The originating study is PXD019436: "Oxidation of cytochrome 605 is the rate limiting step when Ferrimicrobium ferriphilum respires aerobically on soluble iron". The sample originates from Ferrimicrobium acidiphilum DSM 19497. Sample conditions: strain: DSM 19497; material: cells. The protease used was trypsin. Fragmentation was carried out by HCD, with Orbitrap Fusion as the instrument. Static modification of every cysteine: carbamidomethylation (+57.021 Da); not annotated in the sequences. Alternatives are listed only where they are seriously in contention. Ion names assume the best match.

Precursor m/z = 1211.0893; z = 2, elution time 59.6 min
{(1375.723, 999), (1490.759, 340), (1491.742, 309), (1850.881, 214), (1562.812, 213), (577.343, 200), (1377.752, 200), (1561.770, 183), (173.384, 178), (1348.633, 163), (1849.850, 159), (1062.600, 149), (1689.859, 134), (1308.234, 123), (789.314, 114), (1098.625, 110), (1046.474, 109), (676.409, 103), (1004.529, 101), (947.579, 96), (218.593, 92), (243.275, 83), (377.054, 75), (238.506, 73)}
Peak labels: y5 (577.343), y6 +V (676.409), y9 +LSA (947.579), y10 +D (1062.600), y13 +PSE (1375.723), y14 +D (1490.759), y15 +A (1561.770), y16 +Q (1689.859), y17 +C (1849.850), b11 (1046.474)
Matches:
1) GTVGGSLCQADPSEDLSAVFAALR (90%)
Modified residues: only the fixed ones; Formula: C102H165N29O37S; Calculated mass: 2420.1642 Da; Share of listed intensity explained: 55%; Cleavages seen: 9 of 23; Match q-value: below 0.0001; Source protein: Carbon monoxide dehydrogenase medium chain (cutM2, A0A0D8FV11); Taxon: Ferrimicrobium acidiphilum; Precursor neutral mass: 2420.164 Da